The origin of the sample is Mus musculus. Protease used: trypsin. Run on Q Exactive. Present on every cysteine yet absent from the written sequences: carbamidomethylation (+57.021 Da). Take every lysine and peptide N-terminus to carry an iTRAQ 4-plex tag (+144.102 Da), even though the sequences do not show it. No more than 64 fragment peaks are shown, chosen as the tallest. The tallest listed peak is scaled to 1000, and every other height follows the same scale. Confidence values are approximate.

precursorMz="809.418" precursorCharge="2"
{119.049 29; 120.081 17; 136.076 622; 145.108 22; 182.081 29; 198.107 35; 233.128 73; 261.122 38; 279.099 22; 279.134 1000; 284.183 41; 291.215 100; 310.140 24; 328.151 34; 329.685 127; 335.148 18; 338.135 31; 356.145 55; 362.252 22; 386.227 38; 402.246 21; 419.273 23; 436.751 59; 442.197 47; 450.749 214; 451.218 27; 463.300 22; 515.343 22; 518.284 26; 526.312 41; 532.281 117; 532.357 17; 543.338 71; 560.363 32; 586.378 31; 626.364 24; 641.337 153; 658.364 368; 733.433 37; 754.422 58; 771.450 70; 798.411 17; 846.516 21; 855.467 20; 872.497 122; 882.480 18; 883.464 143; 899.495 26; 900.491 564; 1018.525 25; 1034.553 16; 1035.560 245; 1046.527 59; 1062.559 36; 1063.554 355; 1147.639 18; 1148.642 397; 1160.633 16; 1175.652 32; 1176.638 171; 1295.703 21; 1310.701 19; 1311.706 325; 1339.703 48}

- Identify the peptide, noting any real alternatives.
  RLEDLEYLYPY (confidence 99%)

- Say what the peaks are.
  {"136.08": "imm. Y", "145.11": "intact tag", "182.08": "y1", "261.12": "y2-H2O", "279.13": "y2", "386.23": "b5++", "442.20": "y3", "450.75": "b6++", "515.34": "a3", "526.31": "b3-NH3", "532.28": "b7++", "543.34": "b3", "641.34": "b4-NH3", "658.36": "b4", "754.42": "b5-NH3", "771.45": "b5", "872.50": "a6", "882.48": "b6-H2O", "883.46": "b6-NH3", "900.49": "b6", "1035.56": "a7", "1046.53": "b7-NH3", "1063.55": "b7", "1148.64": "a8", "1176.64": "b8", "1311.71": "a9", "1339.70": "b9"}

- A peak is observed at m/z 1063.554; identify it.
  m/z 1063.554 represents b7, namely the first 7 residues (RLEDLEY), charge 1+.

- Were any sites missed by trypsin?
  1 left uncut: after R1.

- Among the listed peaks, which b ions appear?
  b3, b4, b5, b6, b7, b8 and b9.

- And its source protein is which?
  Fibronectin type III domain-containing protein 8 (Fndc8, Q9D2H8), residues 311 to 321.